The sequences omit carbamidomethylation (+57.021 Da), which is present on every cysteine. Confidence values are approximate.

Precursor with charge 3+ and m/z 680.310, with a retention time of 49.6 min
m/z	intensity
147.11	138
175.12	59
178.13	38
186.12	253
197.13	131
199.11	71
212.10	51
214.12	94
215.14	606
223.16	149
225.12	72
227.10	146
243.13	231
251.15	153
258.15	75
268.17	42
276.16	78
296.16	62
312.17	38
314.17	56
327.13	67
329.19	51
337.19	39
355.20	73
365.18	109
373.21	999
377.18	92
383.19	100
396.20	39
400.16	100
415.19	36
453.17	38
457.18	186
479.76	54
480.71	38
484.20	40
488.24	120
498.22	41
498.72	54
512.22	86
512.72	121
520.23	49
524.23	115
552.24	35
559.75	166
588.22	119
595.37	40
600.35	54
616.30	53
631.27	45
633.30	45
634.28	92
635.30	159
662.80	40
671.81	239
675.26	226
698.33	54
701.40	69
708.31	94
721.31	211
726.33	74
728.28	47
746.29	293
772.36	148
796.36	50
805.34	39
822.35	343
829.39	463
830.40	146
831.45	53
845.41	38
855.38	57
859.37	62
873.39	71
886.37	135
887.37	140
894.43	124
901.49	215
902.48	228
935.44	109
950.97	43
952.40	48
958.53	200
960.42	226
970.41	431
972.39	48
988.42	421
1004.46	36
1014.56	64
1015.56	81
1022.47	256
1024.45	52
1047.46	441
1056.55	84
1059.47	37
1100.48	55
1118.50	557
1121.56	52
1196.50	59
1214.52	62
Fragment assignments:
ion	m/z
y(1) +R	175.12
y(4) +CAN	520.23
y(5) +N	634.28
y(6) +S	721.31
y(7) +T	822.35
y(8) +L	935.44
y(9) +S	1022.47
y(12)^2 +GSV	633.30
y(15)^2 +PND	796.36
b(2) +NV	214.12
b(3) +Y	377.18
y(9)-18	1004.46
a(2)	186.12
Assignment: NVYAPNDGSVSLTSNCANR
ID confidence: very likely
Molecular formula: C82H131N27O32S; Calculated mass: 2037.9174 Da; Intensity explained: 13%; Protein: Putative lipoprotein (PBR_1848, D8DUU5); Position in protein: 212-230; Organism: Segatella baroniae; Order not shown by the fragments: N1-V2, P5-D7, G8-V10, C16-N18
Likely interfering peptide: ELASMGHFDPEK/2 at m/z 680.81, with y(1) 147.11, b(2) 243.13, y(2) 276.16, b(3) 314.17, y(3) 373.21, y(4) 488.24, y(5) 635.30, b(7) 726.33, y(6) 772.36, y(7) 829.39, b(8) 873.39, b(9) 988.42, y(9) 1047.46, y(10) 1118.50, b(11) 1214.52

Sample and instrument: Organism(s): Segatella baroniae B14. Prevotella bryantii B14 was grown anaerobically with or without monensin (ethanol vehicle control) and sampled over 72 h for label-free proteomics. The design compares monensin-treated and control cultures across time points, with triplicate cultures. Experimental condition: strain: B14; material: cells; medium: M2-B. Proteins were cut into peptides with trypsin. These are HCD spectra acquired on Q Exactive HF.